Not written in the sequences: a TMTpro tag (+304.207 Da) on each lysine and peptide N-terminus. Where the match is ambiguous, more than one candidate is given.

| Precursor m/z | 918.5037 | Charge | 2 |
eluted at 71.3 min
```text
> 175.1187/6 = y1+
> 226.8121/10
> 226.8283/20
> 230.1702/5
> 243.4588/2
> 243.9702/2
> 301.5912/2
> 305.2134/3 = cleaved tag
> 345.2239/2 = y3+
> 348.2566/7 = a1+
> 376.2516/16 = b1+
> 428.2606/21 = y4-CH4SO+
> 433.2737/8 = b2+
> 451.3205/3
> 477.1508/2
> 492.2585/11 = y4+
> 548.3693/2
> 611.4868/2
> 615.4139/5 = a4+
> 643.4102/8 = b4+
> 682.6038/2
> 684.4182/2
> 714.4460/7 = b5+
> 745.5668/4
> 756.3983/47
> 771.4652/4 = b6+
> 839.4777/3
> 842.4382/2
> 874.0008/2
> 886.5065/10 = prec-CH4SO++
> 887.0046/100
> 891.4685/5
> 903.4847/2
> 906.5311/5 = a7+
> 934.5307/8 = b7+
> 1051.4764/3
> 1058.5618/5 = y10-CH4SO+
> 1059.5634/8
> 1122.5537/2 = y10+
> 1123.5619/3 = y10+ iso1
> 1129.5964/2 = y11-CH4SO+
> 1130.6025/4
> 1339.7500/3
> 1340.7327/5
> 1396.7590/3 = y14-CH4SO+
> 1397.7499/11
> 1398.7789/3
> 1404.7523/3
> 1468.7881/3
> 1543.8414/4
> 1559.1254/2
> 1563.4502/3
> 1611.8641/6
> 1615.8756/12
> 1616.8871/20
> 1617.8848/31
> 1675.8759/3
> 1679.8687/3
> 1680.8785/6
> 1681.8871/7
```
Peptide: AGPLAGYPVVDM(ox)GIR (near certain)
Molecular formula: C76[13C]7H135N19[15N]2O23S | Error: -0.4 ppm | Intensity explained: 28%

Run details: For digestion, trypsin was used. The experiment used Orbitrap Fusion Lumos as its mass spectrometer.